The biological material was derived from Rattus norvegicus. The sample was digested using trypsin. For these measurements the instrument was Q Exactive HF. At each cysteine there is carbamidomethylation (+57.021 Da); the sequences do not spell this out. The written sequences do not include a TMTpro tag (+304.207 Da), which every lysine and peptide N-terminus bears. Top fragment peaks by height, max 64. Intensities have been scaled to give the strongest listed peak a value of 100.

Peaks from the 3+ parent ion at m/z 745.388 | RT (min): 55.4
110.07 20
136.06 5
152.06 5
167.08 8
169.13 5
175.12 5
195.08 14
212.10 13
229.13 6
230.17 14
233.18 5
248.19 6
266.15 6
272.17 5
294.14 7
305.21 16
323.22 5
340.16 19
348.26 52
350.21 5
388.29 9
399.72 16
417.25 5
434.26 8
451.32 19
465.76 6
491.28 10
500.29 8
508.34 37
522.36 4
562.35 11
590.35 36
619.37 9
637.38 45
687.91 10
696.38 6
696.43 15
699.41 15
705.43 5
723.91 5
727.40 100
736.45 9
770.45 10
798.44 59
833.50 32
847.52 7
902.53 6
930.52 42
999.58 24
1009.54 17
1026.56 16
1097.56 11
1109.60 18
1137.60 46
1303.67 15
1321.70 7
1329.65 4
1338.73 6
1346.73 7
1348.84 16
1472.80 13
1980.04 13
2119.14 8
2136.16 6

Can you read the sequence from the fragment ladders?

Precursor m/z 745.388, charge 3+, neutral mass 2233.142 Da.

y-ion series, C-terminus onward, starting at 19.018 (water plus a proton):
y1 451.32: +432.30 = K(+304.21)
y2 508.34: +57.02 = G
y3 637.38: +129.04 = E
y4 736.45: +99.07 = V
y5 833.50: +97.05 = P
y(n) 1097.56: +264.06 = an unassigned stretch
From the last y ion up to MH+: 1136.59 = an unassigned stretch

The b series is read from the N-terminus and starts from a proton (1.007):
b1 434.26: +433.25 = E with the terminal +304.21
b2 491.28: +57.02 = G
b3 590.35: +99.07 = V
b4 727.40: +137.05 = H
b5 798.44: +71.04 = A
b7 1009.54: +211.10 = a gap (could be N + P, in either order)
b8 1137.60: +128.06 = Q

Result: EGVHA<211.10>Q<264.06>PVEGK, incomplete where a mass is shown.

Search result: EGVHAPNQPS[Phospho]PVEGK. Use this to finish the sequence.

PN accounts for the 211.10 gap (calc. 211.096).
PS[Phospho] accounts for the 264.06 gap (calc. 264.051).
The peptide's calculated mass is 2233.139 Da.

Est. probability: 99%
Ion assignments: [(110.07, "imm. H"), (212.10, "internal PN"), (305.21, "whole tag"), (340.16, "internal PNQ"), (399.72, "b5++"), (417.25, "y5++"), (434.26, "b1"), (451.32, "y1"), (491.28, "b2"), (500.29, "y7-H3PO4++"), (508.34, "y2"), (562.35, "a3"), (590.35, "b3"), (619.37, "y3-H2O"), (637.38, "y3"), (699.41, "a4"), (727.40, "b4"), (736.45, "y4"), (770.45, "a5"), (798.44, "b5"), (833.50, "y5"), (902.53, "y6-H3PO4"), (999.58, "y7-H3PO4"), (1009.54, "b7"), (1097.56, "y7"), (1109.60, "a8"), (1137.60, "b8"), (1303.67, "b10-H3PO4"), (1338.73, "y10-H3PO4")]